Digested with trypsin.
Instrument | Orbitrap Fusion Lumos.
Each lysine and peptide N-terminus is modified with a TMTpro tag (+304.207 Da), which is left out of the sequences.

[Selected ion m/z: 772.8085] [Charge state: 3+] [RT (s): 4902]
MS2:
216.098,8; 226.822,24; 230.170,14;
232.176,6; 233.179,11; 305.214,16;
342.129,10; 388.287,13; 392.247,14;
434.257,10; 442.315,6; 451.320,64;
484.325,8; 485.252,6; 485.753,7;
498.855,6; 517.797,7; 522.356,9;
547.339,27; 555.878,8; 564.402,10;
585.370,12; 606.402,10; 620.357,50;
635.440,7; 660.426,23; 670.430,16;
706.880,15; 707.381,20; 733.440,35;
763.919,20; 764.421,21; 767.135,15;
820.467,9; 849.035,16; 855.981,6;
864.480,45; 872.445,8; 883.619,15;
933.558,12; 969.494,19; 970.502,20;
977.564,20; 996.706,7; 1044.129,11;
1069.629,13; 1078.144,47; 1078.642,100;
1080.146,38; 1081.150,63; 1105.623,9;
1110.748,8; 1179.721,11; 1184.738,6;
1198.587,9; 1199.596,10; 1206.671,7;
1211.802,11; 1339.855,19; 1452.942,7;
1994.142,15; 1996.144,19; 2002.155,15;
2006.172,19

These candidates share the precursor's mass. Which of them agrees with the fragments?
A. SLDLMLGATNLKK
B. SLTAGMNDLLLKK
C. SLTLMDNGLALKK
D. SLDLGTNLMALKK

Best fit: A
The b and y ions that match come to 21 for A, 7 for B, 7 for C and 10 for D.

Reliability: confident
Explained peaks: 305.21 -> cleaved tag, 392.25 -> b1+, 442.32 -> y2++, 451.32 -> y1+, 498.86 -> y3++, 555.88 -> y4++, 606.40 -> y5++, 620.36 -> b3+, 670.43 -> y7++, 733.44 -> b4+, 767.14 -> precursor-NH3+++, 849.04 -> y10++, 864.48 -> b5+, 883.62 -> y2+, 933.56 -> b12++, 977.56 -> b6+, 996.71 -> y3+, 1105.62 -> b8+, 1110.75 -> y4+, 1206.67 -> b9+, 1211.80 -> y5+, 1339.86 -> y7+, 1452.94 -> y8+